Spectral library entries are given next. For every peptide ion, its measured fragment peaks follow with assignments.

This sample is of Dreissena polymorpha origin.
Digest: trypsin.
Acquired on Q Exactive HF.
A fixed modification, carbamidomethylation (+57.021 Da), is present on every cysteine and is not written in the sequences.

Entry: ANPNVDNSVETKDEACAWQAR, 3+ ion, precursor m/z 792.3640
167.081/10.5
169.061/10.0 "b2-NH3"
175.118/28.7 "y1"
186.087/36.1 "b2"
186.123/9.0
212.103/100.0 "int. NP"
230.151/10.1 "int. TK"
253.923/7.6
280.109/8.1
299.097/9.4
306.145/27.8
311.172/25.2 "int. PNV"
354.214/7.7
374.215/22.6 "y3"
388.251/27.3
398.168/12.3
405.214/12.9
426.196/11.7 "int. PNVD"
430.200/8.0
547.306/28.5
560.291/13.3 "y4"
595.826/8.5
617.783/11.6 "y10++"
630.321/14.8
631.330/15.8 "y5"
825.894/12.0 "y14++"
862.400/50.4 "y7"
883.400/14.5
931.901/9.7 "y16-NH3++"
940.416/26.5 "y16++"
989.941/10.0 "y17++"
990.446/15.3 "y17++ isotope"
991.432/42.5 "y8"
992.453/14.1
996.546/10.6
1046.976/11.0 "y18++"
1095.990/12.8
1106.460/81.9 "y9"
1156.603/9.0
1184.587/15.4
1234.571/26.6 "y10"
1335.618/30.9 "y11"
1464.648/30.3 "y12"
Estimated confidence: 99%

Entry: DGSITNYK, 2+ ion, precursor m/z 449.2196
70.066/24.9
72.081/33.7
84.045/9.8
84.081/41.4 "Imm-K-NH3"
86.097/100.0 "Imm-L/I"
88.040/24.8 "a1"
91.057/6.6
110.072/24.8
120.081/22.4
127.050/9.6
129.102/47.8 "y1-H2O"
130.086/20.6 "y1-NH3"
133.043/9.2
133.060/18.4
136.076/23.2 "Imm-Y"
145.061/23.1 "a2"
147.113/38.5 "y1"
173.056/30.3 "b2"
173.128/23.7
175.119/9.8
196.071/7.4
212.920/42.2
216.098/11.9 "int. TN"
244.093/10.3
260.087/7.6 "b3"
310.176/31.8 "y2"
361.026/8.3
363.028/11.4
424.218/8.9 "y3"
430.233/6.6
525.265/49.6 "y4"
540.271/28.4
620.337/6.7 "y5-H2O"
638.349/12.0 "y5"
798.591/6.2
Estimated confidence: 99%

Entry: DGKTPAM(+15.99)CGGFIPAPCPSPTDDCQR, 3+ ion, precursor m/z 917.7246
211.144/2.1 "int. IP"
230.095/25.3 "int. PC-CO"
258.090/45.9 "int. PC"
316.131/2.5 "int. PAM(+15.99)"
402.199/2.5 "b4"
426.181/6.1 "int. PAPC"
442.175/2.3 "int. PCPS"
446.183/11.1 "y7++"
463.210/12.0 "y3"
507.331/2.5
538.225/8.3 "y9++"
578.233/15.7 "y4"
618.244/8.4 "y10++"
618.358/2.3
666.767/16.6 "y11++"
702.295/2.5 "y12++"
737.276/4.1
786.344/2.8
794.314/3.0 "y6"
849.758/2.9
850.358/7.8
891.359/29.4 "y7"
915.461/2.3
978.395/6.8 "y8"
991.039/2.3
991.413/2.7 "b10"
1057.448/7.5 "y9-H2O"
1074.464/4.1 "b11-CH4SO"
1075.447/100.0 "y9"
1110.497/3.4
1127.547/3.2
1138.472/11.5 "b11"
1170.546/2.5
1187.540/3.0
1224.580/2.6
1233.536/2.8 "b12-H2O"
1235.493/7.4 "y10"
1236.476/2.6
1251.558/15.2 "b12"
1332.529/35.1 "y11"
1404.575/3.3
1419.657/2.9 "b14"
1420.628/2.6
1500.621/23.7 "y13"
Estimated confidence: 99%